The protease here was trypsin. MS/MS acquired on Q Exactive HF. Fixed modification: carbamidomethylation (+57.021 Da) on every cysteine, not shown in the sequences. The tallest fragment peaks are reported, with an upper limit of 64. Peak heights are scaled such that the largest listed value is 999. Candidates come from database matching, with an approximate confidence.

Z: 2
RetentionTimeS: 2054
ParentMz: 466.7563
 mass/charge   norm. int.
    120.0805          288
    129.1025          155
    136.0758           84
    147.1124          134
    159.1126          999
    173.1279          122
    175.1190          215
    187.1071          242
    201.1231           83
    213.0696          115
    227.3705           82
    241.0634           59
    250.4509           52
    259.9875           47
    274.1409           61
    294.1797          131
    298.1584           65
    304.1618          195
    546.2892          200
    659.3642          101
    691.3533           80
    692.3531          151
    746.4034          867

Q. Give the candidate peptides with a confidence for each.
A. SVSLLEER
Chance of being right: 99%

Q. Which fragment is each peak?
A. 175.1190 (y1), 304.1618 (y2), 546.2892 (y4), 746.4034 (y6), 187.1071 (b2), 274.1409 (b3), 159.1126 (a2), 173.1279 (int. SL-CO), 201.1231 (int. SL)